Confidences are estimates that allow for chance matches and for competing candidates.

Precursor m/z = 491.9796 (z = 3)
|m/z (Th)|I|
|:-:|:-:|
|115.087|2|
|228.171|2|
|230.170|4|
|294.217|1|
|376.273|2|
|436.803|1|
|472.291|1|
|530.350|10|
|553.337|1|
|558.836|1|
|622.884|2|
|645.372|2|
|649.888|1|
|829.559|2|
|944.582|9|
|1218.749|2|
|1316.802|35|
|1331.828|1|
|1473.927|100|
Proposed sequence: [+229.1629]-K[+229.1629]LEDGPK[+229.1629]
How sure: fairly confident, 90%
Mods: a TMT 6/10/11-plex tag on the N-terminus, a TMT 6/10/11-plex tag on K1 and a TMT 6/10/11-plex tag on K7 | Elemental formula: C58[13C]12H119N12[15N]3O18 | Precursor error: -0.1 ppm | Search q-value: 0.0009 | Source protein: Elongation factor 1-alpha 1 (Eef1a1, P10126) | Residues: 386-392 | Organism: Mus musculus | Order not shown by the fragments: L2-E3, G5-P6
What each peak is: 230.170: tag ion, 294.217: b1²⁺, 376.273: y1, 530.350: y3, 645.372: y4, 829.559: b3, 944.582: b4, 1473.927: precursor

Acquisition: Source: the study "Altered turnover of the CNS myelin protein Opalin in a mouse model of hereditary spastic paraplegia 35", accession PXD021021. Organism: Mus musculus. Experimental condition: material: brain myelin; mixed conditions: wild type and FA2H knockout at 6, 13 and 17 months. Digestion of the proteins employed trypsin. Recorded on LTQ Orbitrap Velos. The software merged each recognised isotope cluster into one peak at charge 1.